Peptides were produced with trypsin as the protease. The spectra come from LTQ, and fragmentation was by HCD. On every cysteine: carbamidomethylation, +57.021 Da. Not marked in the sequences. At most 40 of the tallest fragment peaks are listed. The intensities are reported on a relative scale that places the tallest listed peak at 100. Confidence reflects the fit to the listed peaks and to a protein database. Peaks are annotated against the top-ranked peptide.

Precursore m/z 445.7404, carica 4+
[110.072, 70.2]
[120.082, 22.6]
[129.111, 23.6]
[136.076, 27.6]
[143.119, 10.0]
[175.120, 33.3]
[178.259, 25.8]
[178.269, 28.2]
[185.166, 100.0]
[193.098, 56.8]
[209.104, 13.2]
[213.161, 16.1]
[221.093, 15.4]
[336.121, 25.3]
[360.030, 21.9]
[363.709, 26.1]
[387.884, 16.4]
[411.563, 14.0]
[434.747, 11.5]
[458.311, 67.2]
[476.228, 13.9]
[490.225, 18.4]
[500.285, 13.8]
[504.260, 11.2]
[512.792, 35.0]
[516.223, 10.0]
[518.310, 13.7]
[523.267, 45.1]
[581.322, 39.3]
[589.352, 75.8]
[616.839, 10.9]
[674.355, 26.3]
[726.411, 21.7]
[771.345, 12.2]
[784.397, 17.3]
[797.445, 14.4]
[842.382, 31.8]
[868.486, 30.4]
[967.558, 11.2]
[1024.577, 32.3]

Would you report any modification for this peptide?
No, there is none to report.

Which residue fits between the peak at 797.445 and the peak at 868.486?
gap=71.041; residue=alanine (A); residue mass=71.037

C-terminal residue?
It is arginine (R).

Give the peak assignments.
- 110.072: immonium H
- 136.076: immonium Y
- 175.120: y1
- 185.166: a2
- 193.098: internal GY-CO
- 209.104: internal AH
- 213.161: b2
- 221.093: internal GY
- 336.121: internal GYD
- 363.709: y6++
- 387.884: y11+++
- 411.563: y12+++
- 434.747: y8++
- 458.311: y4
- 504.260: y14+++
- 512.792: y10++
- 523.267: y15+++
- 581.322: y11++
- 589.352: y5
- 616.839: y12++
- 674.355: y13++
- 726.411: y6
- 784.397: y15++
- 797.445: y7
- 868.486: y8
- 967.558: y9
- 1024.577: y10

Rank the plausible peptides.
1. VIGYDAHGVAAHMGLLR: 99%